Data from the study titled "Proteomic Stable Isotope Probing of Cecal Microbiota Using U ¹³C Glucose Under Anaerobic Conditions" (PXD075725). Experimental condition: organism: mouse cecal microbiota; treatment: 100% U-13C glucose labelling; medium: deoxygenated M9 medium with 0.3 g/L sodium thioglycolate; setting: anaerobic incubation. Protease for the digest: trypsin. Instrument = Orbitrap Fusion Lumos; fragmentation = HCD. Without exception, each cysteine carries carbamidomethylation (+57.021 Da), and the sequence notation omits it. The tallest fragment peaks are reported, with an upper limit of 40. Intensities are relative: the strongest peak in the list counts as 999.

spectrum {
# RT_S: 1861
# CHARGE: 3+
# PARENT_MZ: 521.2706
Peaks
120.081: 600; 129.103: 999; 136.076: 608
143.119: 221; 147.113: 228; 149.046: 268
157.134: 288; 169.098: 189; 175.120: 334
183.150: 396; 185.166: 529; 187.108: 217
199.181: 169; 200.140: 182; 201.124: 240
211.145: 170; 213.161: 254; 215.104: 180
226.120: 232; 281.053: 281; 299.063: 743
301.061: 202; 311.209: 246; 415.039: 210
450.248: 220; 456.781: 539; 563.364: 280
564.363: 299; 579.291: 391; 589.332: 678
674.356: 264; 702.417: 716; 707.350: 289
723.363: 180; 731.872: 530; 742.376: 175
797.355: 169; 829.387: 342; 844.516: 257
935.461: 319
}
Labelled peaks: [(175.120, "y1"), (450.248, "y3"), (579.291, "y4"), (707.350, "y5"), (935.461, "y7"), (674.356, "y11++"), (731.872, "y12++"), (215.104, "b2"), (742.376, "b7"), (723.363, "y12-NH3++"), (187.108, "a2"), (120.081, "Imm-F")]
ID: VDGNKIDIQEFQR
ID confidence: very strong, 99%
Molecular formula: C67H108N20O23; Precursor error: +0.2 ppm; Explained intensity: 27%; Backbone bonds with an ion: 8 of 12; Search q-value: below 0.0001